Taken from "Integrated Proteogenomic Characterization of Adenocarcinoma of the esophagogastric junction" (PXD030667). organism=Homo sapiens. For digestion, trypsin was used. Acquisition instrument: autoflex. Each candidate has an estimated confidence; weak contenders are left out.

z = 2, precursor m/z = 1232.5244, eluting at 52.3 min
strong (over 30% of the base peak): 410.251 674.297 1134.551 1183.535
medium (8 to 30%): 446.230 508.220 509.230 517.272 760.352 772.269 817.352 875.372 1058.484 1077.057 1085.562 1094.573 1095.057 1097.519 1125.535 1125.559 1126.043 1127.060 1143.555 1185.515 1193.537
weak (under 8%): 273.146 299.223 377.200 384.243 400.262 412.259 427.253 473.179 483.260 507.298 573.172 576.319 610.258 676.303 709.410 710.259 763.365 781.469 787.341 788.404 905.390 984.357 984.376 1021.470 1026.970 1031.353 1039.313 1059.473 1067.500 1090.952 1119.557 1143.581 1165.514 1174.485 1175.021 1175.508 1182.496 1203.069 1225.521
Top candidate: GRLT(ph)PS(ph)PDIIVLS(ph)DNEASSPR (high, 85%)
Chemical formula: C94H161N28O43P3; Calculated monoisotopic mass: 2463.0485 Da; Precursor mass error: -5.8 ppm; Bond coverage: 7 of 20; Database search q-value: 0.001; Taxon: Homo sapiens; Measured neutral mass: 2463.034 Da; Order not shown by the fragments: G1-T4, P5-S6, P7-D8, I9-S13, N15-E16, S18-R21
Marked peaks:
y4	446.23
y5	517.27
y7	760.35
y8	875.37
b4	508.22
b6	772.27
b8	984.36
b4-H3PO4	410.25
b5-H3PO4	507.30
b6-H3PO4	674.30
a3	299.22
p-H3PO4++	1183.54